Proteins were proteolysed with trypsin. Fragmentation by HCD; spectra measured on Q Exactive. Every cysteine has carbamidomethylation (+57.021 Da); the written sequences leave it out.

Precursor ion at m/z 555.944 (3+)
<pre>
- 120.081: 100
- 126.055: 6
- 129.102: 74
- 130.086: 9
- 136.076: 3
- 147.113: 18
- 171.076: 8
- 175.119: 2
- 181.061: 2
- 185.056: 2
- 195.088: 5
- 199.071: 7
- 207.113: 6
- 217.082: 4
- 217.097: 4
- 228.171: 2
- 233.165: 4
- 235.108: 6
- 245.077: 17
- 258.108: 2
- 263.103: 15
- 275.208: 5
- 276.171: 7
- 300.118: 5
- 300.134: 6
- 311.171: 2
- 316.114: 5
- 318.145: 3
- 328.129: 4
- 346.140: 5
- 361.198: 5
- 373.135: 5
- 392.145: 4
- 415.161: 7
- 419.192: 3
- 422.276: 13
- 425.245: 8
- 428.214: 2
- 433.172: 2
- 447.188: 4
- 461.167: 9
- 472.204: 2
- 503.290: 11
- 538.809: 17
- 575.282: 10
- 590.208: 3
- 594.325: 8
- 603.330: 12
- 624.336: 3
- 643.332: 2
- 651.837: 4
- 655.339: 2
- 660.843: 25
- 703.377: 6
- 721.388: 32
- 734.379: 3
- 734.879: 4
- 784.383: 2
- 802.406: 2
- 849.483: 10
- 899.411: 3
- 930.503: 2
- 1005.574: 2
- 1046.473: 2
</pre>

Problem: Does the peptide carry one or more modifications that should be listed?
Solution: Yes; cyclisation to pyroglutamate on the N-terminus.

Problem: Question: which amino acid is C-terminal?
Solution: Lysine, written K.

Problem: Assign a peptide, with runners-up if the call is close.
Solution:
1. [-17.0265]-QSFDEAGVKPSDFKK - 0.99

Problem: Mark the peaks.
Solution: Imm-F 120.081, y1-18 129.102, y6 721.388, y12^2+ 660.843, y1 147.113, y10^2+ 538.809, internal-DE 245.077, internal-FD 263.103, y3 422.276, y11^2+ 603.330, y9^2+ 503.290, internal-PSDFK 575.282, y7 849.483, b4 461.167, y1-17 130.086, y11-18^2+ 594.325, a2 171.076, y7^2+ 425.245, b2 199.071, internal-FK 276.171, internal-SF-28 207.113, internal-SF 235.108, y6-18 703.377, b3 346.140, y6^2+ 361.198, internal-DEAG 373.135, y2 275.208, internal-PSD 300.118, internal-DEA 316.114, internal-SF-18 217.097, y12-18^2+ 651.837, internal-PSDF 447.188, b3-18 328.129, y13^2+ iso1 734.879, internal-DE-28 217.082, internal-FDE 392.145, y13^2+ 734.379, a3 318.145, y5 624.336, b5 590.208, internal-KPSD 428.214, b2-18 181.061, internal-VK 228.171, y9 1005.574, internal-EAG 258.108, a4 433.172

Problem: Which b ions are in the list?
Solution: b2, b3, b4 and b5.

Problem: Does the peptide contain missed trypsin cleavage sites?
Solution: The peptide has 1, after K14.

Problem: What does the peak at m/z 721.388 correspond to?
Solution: The ion at m/z 721.388 is y6, corresponding to the last 6 residues (PSDFKK), charge 1+.